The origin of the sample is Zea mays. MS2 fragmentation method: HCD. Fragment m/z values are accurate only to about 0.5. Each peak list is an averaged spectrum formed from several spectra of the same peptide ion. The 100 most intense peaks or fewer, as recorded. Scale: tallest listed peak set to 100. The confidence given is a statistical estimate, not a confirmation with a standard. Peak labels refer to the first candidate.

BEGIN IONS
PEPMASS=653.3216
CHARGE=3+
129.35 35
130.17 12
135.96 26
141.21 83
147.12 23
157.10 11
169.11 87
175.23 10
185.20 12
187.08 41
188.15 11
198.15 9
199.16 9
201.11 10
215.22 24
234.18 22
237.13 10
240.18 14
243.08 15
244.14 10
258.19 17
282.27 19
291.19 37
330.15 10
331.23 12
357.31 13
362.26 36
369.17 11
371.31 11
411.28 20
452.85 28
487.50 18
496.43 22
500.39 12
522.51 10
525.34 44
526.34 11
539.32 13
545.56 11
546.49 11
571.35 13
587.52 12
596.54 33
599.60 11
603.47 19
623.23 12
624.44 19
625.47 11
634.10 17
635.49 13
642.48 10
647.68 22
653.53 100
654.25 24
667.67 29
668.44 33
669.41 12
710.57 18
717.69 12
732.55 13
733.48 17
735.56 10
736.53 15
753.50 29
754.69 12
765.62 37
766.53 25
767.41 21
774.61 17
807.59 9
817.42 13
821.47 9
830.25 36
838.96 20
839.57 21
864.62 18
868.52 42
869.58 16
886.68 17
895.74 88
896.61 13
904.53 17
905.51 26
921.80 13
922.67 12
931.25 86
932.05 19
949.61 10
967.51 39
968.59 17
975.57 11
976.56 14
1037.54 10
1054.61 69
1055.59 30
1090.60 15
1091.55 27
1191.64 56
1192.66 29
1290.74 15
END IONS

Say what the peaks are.
y16^2 = 895.74; b2 = 169.11; y17^2 = 931.25; a2 = 141.21; y10 = 1054.61; y11 = 1191.64; y5 = 525.34; y8 = 868.52; y9 = 967.51; y3 = 291.19; y4 = 362.26; b6 = 668.44; y11^2 = 596.54; y10 13C = 1055.59; b12^2 = 667.67; y11 13C = 1192.66; y7 = 753.50; b8^2 = 452.85; y1 = 147.12; y2 = 234.18; prec-H2O^3 = 647.68; b9^2 = 496.43; b4 = 411.28; y15^2 = 838.96; y6 = 624.44; b3 = 282.27; b11^2 = 603.47; b9-H2O^2 = 487.50; y13^2 = 710.57; b8 = 904.53; y9 13C = 968.59; y14^2 = 774.61; y8 13C = 869.58; b10 = 1090.60; y12 = 1290.74; b5 = 539.32; b6 13C = 669.41; y7 13C = 754.69; b13^2 = 717.69; y5 13C = 526.34

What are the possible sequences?
* PALEQEVHSVDEVYAGSK | 0.99